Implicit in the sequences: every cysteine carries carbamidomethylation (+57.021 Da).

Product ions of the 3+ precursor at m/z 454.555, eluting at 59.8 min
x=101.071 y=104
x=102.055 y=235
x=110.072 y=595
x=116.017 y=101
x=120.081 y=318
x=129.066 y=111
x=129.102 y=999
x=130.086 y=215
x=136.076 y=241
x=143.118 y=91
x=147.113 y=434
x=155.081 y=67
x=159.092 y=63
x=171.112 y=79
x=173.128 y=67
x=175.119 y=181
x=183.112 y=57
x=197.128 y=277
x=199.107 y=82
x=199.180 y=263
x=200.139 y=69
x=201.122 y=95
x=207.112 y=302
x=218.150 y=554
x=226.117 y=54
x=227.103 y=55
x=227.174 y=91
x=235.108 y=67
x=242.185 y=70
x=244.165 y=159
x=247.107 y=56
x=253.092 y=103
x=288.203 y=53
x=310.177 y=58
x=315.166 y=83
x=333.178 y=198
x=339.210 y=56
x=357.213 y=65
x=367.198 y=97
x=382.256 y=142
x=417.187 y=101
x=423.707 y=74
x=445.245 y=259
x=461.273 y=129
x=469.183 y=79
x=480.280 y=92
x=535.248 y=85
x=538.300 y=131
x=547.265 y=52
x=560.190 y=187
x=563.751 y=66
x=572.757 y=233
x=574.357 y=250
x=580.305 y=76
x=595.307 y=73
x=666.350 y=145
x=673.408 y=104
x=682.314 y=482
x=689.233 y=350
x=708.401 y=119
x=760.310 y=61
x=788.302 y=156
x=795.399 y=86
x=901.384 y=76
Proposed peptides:
- HS(+27.99)FCEVLKDAK: weak, 60%
- (+27.99)-HSFCEVLKDAK: very weak, 25%
Positional isomers that this scan does not fully resolve.
Source protein: NADH-ubiquinone oxidoreductase 75 kDa subunit, mitochondrial (Ndufs1, Q91VD9)
Location: 460-470
Species: Mus musculus
Assignments (first sequence): 129.102 [y1-18], 110.072 [H immonium], 218.150 [y2], 147.113 [y1], 689.233 [b5], 120.081 [F immonium], 574.357 [y5], 102.055 [E immonium], 572.757 [b9(2+)], 130.086 [y1-17], 333.178 [y3], 560.190 [b4], 788.302 [b6], 461.273 [y4], 253.092 [b2], 201.122 [y2-17], 315.166 [y3-18], 901.384 [b7], 200.139 [y2-18], 563.751 [b9-18(2+)], 357.213 [int(LKD)], 760.310 [a6]

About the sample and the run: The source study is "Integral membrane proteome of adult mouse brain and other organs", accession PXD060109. Material from Mus musculus was analysed. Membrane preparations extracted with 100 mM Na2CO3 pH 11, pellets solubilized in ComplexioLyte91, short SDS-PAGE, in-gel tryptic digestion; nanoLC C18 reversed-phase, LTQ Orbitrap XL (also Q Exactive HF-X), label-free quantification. Experimental condition: genotype: wild type; material: heart; extract: integral membrane fraction (carbonate-extracted); time: adult. Enzyme: trypsin.